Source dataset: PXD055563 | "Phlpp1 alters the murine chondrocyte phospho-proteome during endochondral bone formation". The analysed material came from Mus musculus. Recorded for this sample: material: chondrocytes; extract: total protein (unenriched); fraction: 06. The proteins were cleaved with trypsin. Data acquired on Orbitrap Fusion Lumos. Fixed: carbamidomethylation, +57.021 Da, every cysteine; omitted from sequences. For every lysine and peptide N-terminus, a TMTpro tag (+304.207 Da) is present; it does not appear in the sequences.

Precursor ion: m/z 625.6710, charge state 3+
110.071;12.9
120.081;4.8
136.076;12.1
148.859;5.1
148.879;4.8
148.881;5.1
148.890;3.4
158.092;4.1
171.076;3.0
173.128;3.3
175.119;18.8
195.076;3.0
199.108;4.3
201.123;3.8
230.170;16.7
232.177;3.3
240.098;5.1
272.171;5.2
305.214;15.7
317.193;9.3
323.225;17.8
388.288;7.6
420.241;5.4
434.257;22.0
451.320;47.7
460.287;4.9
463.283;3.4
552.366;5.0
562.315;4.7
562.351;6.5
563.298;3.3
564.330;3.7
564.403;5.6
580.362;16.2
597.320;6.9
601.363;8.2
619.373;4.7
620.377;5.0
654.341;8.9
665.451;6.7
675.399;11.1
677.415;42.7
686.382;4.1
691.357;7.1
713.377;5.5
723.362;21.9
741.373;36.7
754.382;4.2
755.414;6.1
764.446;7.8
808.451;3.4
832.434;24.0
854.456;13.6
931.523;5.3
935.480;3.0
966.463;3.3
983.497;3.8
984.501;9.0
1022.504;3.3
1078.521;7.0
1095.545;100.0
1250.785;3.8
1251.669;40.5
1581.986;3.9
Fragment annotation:
451.32  y1
580.36  y2
677.42  y3
764.45  y4
434.26  b1
597.32  b2
654.34  b3
741.37  b4
854.46  b5
983.50  b6
562.35  y2-H2O
723.36  b4-H2O
713.38  a4
136.08  Y immonium
305.21  cleaved tag
Possible peptides:
1) EYGSLEQSPEK - 99%
Formula: C70[13C]14H133N15[15N]4O28
Calculated mass: 1873.9919 Da
Matched intensity: 38%
Source protein: E3 ubiquitin-protein ligase RNF10 (Rnf10, Q3UIW5)
Residues: 523-533
Species: Mus musculus
Measured neutral mass: 1873.991 Da
Order not fixed by the main ion series: none